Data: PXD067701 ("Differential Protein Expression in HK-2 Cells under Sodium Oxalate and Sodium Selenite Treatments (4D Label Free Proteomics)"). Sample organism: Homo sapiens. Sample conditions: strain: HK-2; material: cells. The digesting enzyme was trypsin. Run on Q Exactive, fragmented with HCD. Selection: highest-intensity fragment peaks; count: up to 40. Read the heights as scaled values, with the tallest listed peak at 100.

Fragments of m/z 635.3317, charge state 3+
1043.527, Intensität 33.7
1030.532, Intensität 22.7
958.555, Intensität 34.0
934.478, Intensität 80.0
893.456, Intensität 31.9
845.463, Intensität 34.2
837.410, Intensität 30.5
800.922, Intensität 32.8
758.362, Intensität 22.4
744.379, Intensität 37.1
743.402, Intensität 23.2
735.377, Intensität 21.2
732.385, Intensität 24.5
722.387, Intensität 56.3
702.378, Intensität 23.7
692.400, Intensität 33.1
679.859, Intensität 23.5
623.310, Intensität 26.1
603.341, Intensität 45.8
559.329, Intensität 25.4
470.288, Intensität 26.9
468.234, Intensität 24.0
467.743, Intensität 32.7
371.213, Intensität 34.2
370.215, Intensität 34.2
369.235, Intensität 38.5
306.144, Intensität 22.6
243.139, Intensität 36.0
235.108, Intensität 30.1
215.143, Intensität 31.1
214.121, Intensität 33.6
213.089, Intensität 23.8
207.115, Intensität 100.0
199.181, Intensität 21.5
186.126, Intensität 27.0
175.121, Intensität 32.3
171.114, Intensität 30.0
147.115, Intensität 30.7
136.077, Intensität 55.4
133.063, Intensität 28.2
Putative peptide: INKPGPDTFPDYGDVLR (confidence 0.90)
Mods: none
Molecular formula: C86H130N22O27
Precursor error: +13.5 ppm
Cleavages seen: 5 of 16
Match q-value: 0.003
Protein's organism: Homo sapiens
Cleavage: one end was not made by the enzyme
Stretches of unproven order: I1-D7, T8-F9, D11-Y12, G13-L16
Identified fragments: Imm-Y (136.077), y1 (175.121), y4-NH3²⁺ (243.139), y8²⁺ (467.743), y5 (559.329), b7 (722.387), y7 (837.410), y8 (934.478)